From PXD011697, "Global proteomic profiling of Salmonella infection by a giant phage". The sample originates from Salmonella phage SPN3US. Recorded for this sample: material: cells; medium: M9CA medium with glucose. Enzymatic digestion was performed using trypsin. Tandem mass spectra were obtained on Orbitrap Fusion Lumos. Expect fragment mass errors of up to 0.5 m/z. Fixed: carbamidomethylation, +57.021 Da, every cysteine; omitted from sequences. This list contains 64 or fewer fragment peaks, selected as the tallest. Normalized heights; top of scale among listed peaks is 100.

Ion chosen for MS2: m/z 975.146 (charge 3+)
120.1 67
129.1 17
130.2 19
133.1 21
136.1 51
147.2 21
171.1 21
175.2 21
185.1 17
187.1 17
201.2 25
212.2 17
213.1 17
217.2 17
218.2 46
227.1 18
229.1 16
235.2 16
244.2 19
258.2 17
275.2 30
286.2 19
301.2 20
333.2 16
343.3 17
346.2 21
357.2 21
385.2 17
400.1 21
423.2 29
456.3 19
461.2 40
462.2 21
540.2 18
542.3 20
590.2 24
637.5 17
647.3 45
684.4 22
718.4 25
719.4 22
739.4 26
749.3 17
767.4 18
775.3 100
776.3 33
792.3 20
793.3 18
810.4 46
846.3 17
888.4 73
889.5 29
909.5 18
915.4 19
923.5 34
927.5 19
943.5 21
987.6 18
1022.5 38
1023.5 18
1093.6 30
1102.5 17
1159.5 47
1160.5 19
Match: IGLGNFHALVACGGFSYGDVLGAGEGWAK
ID confidence: very high, 99%
Theoretical neutral mass: 2922.4123 Da | Intensity explained: 55% | Measured neutral mass: 2922.416 Da | Stretches of unproven order: I1-G2, L3-H7, C12-G14, F15-Y17, G26-W27
Assignments: imm. F at 120.1; imm. Y at 136.1; y1 at 147.2; b2 at 171.1; y2 at 218.2; y4 at 461.2; y5 at 590.2; y6 at 647.3; b14^2+ at 684.4; y7 at 718.4; b7 at 739.4; y8 at 775.3; y8 isotope at 776.3; b8-H2O or b16-H2O^2+ at 792.3; b8 at 810.4; y9 at 888.4; y9 isotope at 889.5; b9 at 923.5; y10 at 987.6; b10 at 1022.5; b10 isotope at 1023.5; b11 at 1093.6; y11 at 1102.5; y12 at 1159.5; y12 isotope at 1160.5